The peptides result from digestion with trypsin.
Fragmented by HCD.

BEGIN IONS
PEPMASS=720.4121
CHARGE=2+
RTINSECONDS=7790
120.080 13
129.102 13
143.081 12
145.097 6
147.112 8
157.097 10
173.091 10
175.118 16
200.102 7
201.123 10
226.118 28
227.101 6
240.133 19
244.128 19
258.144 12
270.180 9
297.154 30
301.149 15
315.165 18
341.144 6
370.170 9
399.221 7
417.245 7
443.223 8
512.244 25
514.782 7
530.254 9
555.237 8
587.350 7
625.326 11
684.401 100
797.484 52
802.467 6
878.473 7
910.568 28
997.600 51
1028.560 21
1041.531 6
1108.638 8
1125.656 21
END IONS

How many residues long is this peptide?
Peptide length = 13 residues.

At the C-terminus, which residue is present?
Arginine, i.e. R.

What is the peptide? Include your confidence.
  (+43.01)-VTAQSIIPGILER | 99%

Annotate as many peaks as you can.
143.08 is b1+ | 145.10 is internal TA-CO | 173.09 is internal TA | 175.12 is y1+ | 200.10 is internal AQ | 201.12 is internal SI | 226.12 is b2-H2O+ | 244.13 is b2+ | 297.15 is b3-H2O+ | 301.15 is internal TAQ | 315.17 is b3+ | 417.25 is y3+ | 443.22 is b4+ | 512.24 is b5-H2O+ | 530.25 is b5+ | 587.35 is y5+ | 625.33 is b6-H2O+ | 684.40 is y6+ | 797.48 is y7+ | 910.57 is y8+ | 997.60 is y9+ | 1108.64 is y10-NH3+ | 1125.66 is y10+